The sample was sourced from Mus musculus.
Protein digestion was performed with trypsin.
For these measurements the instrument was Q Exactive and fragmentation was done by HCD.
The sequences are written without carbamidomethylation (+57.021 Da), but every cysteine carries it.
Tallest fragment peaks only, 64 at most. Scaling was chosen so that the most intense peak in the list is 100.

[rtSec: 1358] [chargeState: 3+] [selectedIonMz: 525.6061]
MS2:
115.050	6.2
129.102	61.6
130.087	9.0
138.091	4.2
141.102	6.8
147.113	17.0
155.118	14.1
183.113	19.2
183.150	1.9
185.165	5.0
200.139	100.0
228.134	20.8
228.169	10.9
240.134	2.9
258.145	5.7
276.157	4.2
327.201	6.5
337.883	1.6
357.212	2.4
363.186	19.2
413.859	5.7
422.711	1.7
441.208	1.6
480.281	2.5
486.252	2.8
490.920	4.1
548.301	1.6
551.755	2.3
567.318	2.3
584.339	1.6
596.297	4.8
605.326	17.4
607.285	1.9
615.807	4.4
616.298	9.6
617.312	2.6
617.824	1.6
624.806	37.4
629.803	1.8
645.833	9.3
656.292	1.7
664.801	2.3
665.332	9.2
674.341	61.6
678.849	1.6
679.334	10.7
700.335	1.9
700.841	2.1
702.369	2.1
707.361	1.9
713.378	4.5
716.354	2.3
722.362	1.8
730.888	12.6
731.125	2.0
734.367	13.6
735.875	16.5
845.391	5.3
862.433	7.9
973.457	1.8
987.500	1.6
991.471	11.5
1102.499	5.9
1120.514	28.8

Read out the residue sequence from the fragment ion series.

Precursor m/z 525.6061, charge 3+, neutral mass 1573.796 Da.

y ions: C-terminus first, starting mass water plus a proton (19.018):
y1 147.113: +128.095 = K
y2 276.157: +129.044 = E
y3 363.186: +87.029 = S
y ion 605.326: +242.140 = a gap consistent with E + L/I, or K + N
y ion 734.367: +129.041 = E
y ion 862.433: +128.066 = Q
y ion 991.471: +129.038 = E
y ion 1120.514: +129.043 = E
Gap from the last y ion to MH+: 454.29 = an unread stretch

b ladder from the N-terminus, baseline proton = 1.007:
b2 228.134: +227.127 = a gap consistent with A + R, or L/I + N, or Q + V
b3 327.201: +99.067 = V
b5 584.339: +257.138 = a gap consistent with E + K, or R + T
b6 713.378: +129.039 = E

Given the precursor mass, the b ion at 327.201 and the y ion at 1120.514 break bonds that are 128.10 apart: K

Together the steps give <227.127>VKEEQE<242.140>SEK, with each open stretch written as its mass.

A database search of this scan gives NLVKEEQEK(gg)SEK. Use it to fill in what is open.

227.127 = NL (calculated 227.127)
242.140 = K(gg) (calculated 242.138)
Whole peptide: calculated 1573.795 Da, measured 1573.796.

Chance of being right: 99%
Peak assignments: a2+ at 200.14, y10++ at 674.34, y1-H2O+ at 129.10, y9++ at 624.81, y8+ at 1120.51, b2+ at 228.13, y3+ at 363.19, y4+ at 605.33, y1+ at 147.11, y5+ at 734.37, y11++ at 730.89, y7+ at 991.47, internal VK at 228.17, y9-NH3++ at 616.30, y10-H2O++ at 665.33, y1-NH3+ at 130.09, y6+ at 862.43, b3+ at 327.20, y8-H2O+ at 1102.50, y2-H2O+ at 258.15, y6-NH3+ at 845.39, b6+ at 713.38, y9-H2O++ at 615.81, y2+ at 276.16, internal VKEE at 486.25, internal VKE at 357.21, y8-H2O++ at 551.76, y5-H2O+ at 716.35, b5-NH3+ at 567.32, y11-NH3++ at 722.36, y7-H2O+ at 973.46, y6-H2O++ at 422.71, b5+ at 584.34